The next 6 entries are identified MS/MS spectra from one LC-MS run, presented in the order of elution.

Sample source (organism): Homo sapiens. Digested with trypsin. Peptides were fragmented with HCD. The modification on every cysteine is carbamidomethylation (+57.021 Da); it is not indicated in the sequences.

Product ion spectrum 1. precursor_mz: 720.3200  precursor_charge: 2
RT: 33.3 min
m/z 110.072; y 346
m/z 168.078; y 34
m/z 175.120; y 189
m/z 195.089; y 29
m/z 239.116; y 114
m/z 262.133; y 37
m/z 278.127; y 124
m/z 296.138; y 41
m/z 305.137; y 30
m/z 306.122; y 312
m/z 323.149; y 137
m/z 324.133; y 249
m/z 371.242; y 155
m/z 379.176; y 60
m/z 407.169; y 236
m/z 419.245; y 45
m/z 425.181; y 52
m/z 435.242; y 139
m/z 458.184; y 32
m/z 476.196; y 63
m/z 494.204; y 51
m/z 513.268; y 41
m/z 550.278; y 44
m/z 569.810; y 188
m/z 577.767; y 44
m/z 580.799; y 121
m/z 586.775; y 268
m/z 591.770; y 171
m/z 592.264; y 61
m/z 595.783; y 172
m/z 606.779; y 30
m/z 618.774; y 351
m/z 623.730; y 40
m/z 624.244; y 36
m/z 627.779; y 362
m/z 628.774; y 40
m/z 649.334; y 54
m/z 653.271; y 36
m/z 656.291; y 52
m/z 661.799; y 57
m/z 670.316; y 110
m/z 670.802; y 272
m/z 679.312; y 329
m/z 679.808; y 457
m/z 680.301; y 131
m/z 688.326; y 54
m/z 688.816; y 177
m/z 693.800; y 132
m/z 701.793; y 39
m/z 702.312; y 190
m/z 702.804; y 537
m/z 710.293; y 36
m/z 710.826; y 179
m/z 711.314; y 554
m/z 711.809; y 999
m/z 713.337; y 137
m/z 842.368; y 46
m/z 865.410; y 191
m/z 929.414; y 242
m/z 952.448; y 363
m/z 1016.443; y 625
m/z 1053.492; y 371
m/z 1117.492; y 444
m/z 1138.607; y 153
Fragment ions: y1+ +R at 175.120; y3+ +M(ox)L at 435.242; y5+ +YD at 713.337; y7+ +SE at 929.414; y8+ +S at 1016.443; y9+ +T at 1117.492; y10++ +H at 627.779; y11++ +G at 656.291; b3+ +QGH at 323.149; y3-CH4SO+ at 371.242; y5-CH4SO+ at 649.334; y7-CH4SO+ at 865.410; y8-CH4SO+ at 952.448; y9-CH4SO+ at 1053.492; y10-CH4SO++ at 595.783; y10-H2O++ at 618.774; b2-H2O+ at 168.078; b3-H2O+ at 305.137; b3-NH3+ at 306.122; b4-NH3+ at 407.169; b5-NH3+ at 494.204; p-H2O++ at 711.314; p-NH3++ at 711.809; GH internal at 195.089; HT internal at 239.116; GHT-H2O internal at 278.127; GHT internal at 296.138; imm(H) at 110.072
Candidate sequences:
* QGHTSSEYDM(ox)LR (prob. 99%)
Monoisotopic mass: 1438.6147 Da | Precursor error: +7.5 ppm | Backbone bonds with an ion: 8 of 11 | Source protein: Transcription initiation factor TFIID subunit 7-like (TAF7L, Q5H9L4)

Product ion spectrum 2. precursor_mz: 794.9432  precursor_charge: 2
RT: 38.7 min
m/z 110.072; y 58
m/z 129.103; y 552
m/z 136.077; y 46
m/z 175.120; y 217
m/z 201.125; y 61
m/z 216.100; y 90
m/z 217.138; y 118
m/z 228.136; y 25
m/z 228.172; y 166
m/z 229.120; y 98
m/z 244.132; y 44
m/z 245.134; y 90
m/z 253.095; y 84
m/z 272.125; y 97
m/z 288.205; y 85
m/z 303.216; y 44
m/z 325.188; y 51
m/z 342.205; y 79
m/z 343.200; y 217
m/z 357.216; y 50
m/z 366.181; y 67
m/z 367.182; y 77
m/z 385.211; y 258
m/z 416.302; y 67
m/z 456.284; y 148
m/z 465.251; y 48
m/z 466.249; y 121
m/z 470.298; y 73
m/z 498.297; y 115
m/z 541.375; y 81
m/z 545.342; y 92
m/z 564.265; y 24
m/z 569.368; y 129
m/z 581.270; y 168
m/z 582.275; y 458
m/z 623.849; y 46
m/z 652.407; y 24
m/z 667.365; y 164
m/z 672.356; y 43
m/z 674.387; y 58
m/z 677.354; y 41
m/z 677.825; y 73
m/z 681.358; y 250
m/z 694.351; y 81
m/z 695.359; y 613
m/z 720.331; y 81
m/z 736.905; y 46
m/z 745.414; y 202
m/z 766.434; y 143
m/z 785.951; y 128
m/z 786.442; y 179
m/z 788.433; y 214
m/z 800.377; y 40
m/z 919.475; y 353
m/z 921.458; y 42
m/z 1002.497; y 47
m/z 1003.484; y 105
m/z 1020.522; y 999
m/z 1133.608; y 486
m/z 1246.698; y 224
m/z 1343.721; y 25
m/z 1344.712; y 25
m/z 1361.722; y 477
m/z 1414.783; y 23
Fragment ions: y1+ +R at 175.120; y2+ +K at 303.216; y3+ +L at 416.302; y4+ +E at 545.342; y5+ +E at 674.387; y6+ +N at 788.433; y7+ +M at 919.475; y8+ +T at 1020.522; y9+ +L at 1133.608; y10+ +L at 1246.698; y10++ at 623.849; y11+ +D at 1361.722; y11++ at 681.358; y12++ +K at 745.414; b2+ +VK at 228.172; b3+ +D at 343.200; b4+ +L at 456.284; b5+ +L at 569.368; b12+ at 1414.783; y8-NH3+ at 1003.484; y11-H2O+ at 1343.721; y11-H2O++ at 672.356; y12-NH3++ at 736.905; b3-H2O+ at 325.188; b6-H2O+ at 652.407; a5+ at 541.375; DL-CO internal at 201.125; DL internal at 229.120; KD internal at 244.132; DLL internal at 342.205; KDL internal at 357.216; KDLL internal at 470.298
Candidate sequences:
* VKDLLTMNEELKR (prob. 99%)
Monoisotopic mass: 1587.8654 Da | Precursor error: +4.0 ppm | Backbone bonds with an ion: 12 of 12 | Source protein: Transcription initiation factor TFIID subunit 13 (TAF13, Q15543)

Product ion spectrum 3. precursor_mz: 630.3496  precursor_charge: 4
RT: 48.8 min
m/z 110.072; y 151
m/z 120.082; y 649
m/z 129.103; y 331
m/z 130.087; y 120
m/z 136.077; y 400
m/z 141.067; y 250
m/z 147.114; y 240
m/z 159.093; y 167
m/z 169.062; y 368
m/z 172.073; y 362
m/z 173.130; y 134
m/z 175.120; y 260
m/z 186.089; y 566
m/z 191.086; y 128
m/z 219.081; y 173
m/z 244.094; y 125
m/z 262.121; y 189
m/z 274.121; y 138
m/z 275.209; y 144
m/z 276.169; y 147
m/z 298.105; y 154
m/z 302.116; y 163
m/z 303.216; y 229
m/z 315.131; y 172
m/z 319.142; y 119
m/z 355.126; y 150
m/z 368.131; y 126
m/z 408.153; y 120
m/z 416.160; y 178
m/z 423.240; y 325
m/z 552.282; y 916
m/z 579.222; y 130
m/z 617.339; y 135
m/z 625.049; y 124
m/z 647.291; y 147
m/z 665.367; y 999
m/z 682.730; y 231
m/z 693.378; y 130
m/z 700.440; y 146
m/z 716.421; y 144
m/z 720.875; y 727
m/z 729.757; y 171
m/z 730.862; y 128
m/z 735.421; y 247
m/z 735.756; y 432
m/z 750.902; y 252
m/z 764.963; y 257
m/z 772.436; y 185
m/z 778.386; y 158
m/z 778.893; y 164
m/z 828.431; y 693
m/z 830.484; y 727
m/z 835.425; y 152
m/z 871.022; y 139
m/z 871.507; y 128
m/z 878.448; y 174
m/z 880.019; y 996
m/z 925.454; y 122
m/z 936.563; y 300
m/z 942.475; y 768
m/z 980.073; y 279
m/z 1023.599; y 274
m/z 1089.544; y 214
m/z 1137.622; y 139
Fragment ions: y1+ +K at 147.114; y2+ +K at 275.209; y11++ at 700.440; y12++ +E at 764.963; y13++ +M at 830.484; y14++ +V at 880.019; y15++ +I at 936.563; y16++ +S at 980.073; y17++ +S at 1023.599; y17+++ at 682.730; y18+++ +T at 716.421; y19+++ +G at 735.421; b2+ +AN at 186.089; b3+ +E at 315.131; y1-H2O+ at 129.103; y1-NH3+ at 130.087; y14-H2O++ at 871.022; y14-NH3++ at 871.507; b2-NH3+ at 169.062; b3-NH3+ at 298.105; b4-NH3+ at 355.126; y19+++ 13C at 735.756
Candidate sequences:
* ANEGTSSIVMEIQKQIEKKEKK (prob. 99%)
Monoisotopic mass: 2517.3472 Da | Precursor error: +8.7 ppm | Backbone bonds with an ion: 12 of 21 | Source protein: Transcription initiation factor TFIID subunit 7-like (TAF7L, Q5H9L4)

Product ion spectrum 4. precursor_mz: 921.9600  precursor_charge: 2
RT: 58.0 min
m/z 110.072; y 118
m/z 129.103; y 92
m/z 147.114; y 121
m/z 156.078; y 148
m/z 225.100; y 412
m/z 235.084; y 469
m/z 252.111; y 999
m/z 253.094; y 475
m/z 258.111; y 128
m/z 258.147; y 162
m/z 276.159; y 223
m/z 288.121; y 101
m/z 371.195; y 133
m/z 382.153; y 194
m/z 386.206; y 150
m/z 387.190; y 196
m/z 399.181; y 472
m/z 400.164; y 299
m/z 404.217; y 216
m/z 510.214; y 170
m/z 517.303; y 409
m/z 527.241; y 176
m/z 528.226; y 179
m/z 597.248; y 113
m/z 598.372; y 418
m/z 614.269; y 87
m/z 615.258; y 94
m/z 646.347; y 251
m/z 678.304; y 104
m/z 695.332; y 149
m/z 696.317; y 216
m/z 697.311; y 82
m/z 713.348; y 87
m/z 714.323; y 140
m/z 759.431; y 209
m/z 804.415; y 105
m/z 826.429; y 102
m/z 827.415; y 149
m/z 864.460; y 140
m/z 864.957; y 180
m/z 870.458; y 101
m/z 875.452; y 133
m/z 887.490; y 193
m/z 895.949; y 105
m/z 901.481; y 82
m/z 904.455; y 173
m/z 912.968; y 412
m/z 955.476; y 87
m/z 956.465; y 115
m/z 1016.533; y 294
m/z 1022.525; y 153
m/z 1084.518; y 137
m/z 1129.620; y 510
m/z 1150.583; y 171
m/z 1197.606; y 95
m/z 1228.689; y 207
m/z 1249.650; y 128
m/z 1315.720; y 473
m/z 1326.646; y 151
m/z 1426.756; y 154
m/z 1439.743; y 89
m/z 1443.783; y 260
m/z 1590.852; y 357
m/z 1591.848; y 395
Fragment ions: y1+ +K at 147.114; y2+ +E at 276.159; y3+ +Q at 404.217; y4+ +L at 517.303; y5+ +E at 646.347; y6+ +L at 759.431; y7+ +Q at 887.490; y8+ +E at 1016.533; y9+ +L at 1129.620; y10+ +V at 1228.689; y11+ +S at 1315.720; y12+ +Q at 1443.783; y13+ +F at 1590.852; y14++ +H at 864.460; b2+ +N(deam)H at 253.094; b3+ +F at 400.164; b4+ +Q at 528.226; b5+ +S at 615.258; b6+ +V at 714.323; b7+ +L at 827.415; b8+ +E at 956.465; b9+ +Q at 1084.518; b10+ +L at 1197.606; b11+ +E at 1326.646; b12+ +L at 1439.743; y1-H2O+ at 129.103; y2-H2O+ at 258.147; y3-H2O+ at 386.206; y3-NH3+ at 387.190; y7-NH3+ at 870.458; y12-NH3+ at 1426.756; b2-H2O+ at 235.084; b3-H2O+ at 382.153; b4-H2O+ at 510.214; b5-H2O+ at 597.248; b6-H2O+ at 696.317; a2+ at 225.100; p-H2O++ at 912.968; EQ internal at 258.111; LEQ internal at 371.195; imm(H) at 110.072; y14++ 13C at 864.957; y13+ 13C at 1591.848
Candidate sequences:
* N(deam)HFQSVLEQLELQEK (prob. 85%)
* something unlisted (prob. 15%)
Monoisotopic mass: 1841.9159 Da | Precursor error: -5.7 ppm | Backbone bonds with an ion: 14 of 14 | Source protein: Transcription initiation factor TFIID subunit 7-like (TAF7L, Q5H9L4)

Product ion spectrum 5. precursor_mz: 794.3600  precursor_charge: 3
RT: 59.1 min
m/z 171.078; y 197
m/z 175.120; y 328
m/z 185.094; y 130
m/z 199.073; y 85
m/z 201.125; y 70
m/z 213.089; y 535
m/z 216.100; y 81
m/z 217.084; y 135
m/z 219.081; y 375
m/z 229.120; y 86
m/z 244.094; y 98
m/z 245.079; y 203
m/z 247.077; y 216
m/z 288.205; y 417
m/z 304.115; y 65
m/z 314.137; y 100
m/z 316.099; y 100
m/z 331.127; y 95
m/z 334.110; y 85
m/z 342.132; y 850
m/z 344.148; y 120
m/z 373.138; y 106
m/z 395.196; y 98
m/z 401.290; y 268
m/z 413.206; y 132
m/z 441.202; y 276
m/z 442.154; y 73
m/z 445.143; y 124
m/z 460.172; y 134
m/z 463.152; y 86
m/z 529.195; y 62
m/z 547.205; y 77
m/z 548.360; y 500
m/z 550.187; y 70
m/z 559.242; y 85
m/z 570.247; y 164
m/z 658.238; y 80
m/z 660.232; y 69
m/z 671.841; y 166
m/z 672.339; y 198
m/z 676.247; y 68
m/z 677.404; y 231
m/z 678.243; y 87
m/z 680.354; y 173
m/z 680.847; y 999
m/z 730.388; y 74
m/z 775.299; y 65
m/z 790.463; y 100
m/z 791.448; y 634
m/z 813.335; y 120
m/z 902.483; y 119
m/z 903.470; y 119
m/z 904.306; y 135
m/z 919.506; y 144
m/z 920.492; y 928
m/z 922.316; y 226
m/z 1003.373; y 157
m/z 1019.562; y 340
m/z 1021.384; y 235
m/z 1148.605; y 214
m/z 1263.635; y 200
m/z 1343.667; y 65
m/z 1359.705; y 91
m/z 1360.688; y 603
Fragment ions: y1+ +R at 175.120; y2+ +L at 288.205; y3+ +I at 401.290; y4+ +F at 548.360; y5+ +Q(deam) at 677.404; y6+ +N at 791.448; y7+ +E at 920.492; y8+ +V at 1019.562; y9+ +E at 1148.605; y10+ +D at 1263.635; y11+ +P at 1360.688; y11++ at 680.847; y12++ +V at 730.388; b2+ +DM at 247.077; b3+ +S at 334.110; b4+ +E at 463.152; b5+ +S at 550.187; b6+ +Q at 678.243; b8+ +DE at 922.316; b9+ +V at 1021.384; y7-H2O+ at 902.483; y7-NH3+ at 903.470; y11-NH3+ at 1343.667; y11-H2O++ at 671.841; y11-NH3++ at 672.339; b3-H2O+ at 316.099; b4-H2O+ at 445.143; b6-H2O+ at 660.232; b8-H2O+ at 904.306; b9-H2O+ at 1003.373; a2+ at 219.081; PD-CO internal at 185.094; SE-H2O internal at 199.073; EV-CO internal at 201.125; PD internal at 213.089; SQ internal at 216.100; SE internal at 217.084; EV internal at 229.120; QD internal at 244.094; DE internal at 245.079; SES internal at 304.115; SQD internal at 331.127; PDE internal at 342.132; DEV internal at 344.148; QDE internal at 373.138; DEVP internal at 441.202; ESQD internal at 460.172; PDEVE internal at 570.247
Candidate sequences:
* DMSESQDEVPDEVENQ(deam)FILR (prob. 95%)
Monoisotopic mass: 2380.0377 Da | Precursor error: +8.6 ppm | Backbone bonds with an ion: 17 of 19 | Source protein: Transcription initiation factor TFIID subunit 7-like (TAF7L, Q5H9L4)

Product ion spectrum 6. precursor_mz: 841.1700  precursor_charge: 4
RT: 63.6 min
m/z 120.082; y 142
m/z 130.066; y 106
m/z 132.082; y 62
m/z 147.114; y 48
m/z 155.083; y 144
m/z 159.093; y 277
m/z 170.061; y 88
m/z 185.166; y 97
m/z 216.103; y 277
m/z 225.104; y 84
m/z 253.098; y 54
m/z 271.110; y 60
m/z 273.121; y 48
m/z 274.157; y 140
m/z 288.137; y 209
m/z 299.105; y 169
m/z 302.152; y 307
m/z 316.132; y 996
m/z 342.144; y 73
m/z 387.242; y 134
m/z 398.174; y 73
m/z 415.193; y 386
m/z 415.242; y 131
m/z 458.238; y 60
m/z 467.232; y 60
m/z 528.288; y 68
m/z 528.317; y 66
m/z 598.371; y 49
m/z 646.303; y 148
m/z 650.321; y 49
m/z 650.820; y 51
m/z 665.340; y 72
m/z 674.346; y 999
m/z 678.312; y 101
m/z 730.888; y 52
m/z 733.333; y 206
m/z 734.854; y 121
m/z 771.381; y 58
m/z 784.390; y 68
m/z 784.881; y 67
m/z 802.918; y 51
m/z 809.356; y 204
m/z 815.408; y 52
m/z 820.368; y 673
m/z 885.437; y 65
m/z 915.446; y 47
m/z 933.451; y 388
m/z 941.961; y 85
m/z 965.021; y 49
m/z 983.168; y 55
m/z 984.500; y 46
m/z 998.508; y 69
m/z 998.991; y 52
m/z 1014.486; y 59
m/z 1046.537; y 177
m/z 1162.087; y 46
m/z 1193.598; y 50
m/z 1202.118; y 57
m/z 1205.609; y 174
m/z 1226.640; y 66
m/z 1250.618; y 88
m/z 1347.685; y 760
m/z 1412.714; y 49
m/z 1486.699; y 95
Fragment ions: y1+ +K at 147.114; y4+ +SSH at 458.238; y6+ +GM at 646.303; y6+++ at 216.103; y7+ +S at 733.333; y8+ +S at 820.368; y9+ +I at 933.451; y9++ at 467.232; y10+ +L at 1046.537; y11+ +F at 1193.598; y12+ +G at 1250.618; y13+ +P at 1347.685; y13++ at 674.346; y14++ +I at 730.888; y16++ +GS at 802.918; y19+++ +ESQ at 650.321; y28+++ at 983.168; b2+ +WE at 316.132; b3+ +V at 415.193; b4+ +I at 528.288; b11++ at 650.820; y9-H2O+ at 915.446; y13-H2O++ at 665.340; b18-H2O++ at 998.991; a2+ at 288.137; PG internal at 155.083; SQG internal at 273.121; PGF internal at 302.152; imm(F) at 120.082; imm(W) at 159.093
Candidate sequences:
* WEVIAEDGTK(ac)EIESQGSIPGFLISSGMSSHK (prob. 99%)
Monoisotopic mass: 3360.6184 Da | Precursor error: +9.7 ppm | Backbone bonds with an ion: 17 of 30 | Source protein: Transcription initiation factor TFIID subunit 7-like (TAF7L, Q5H9L4)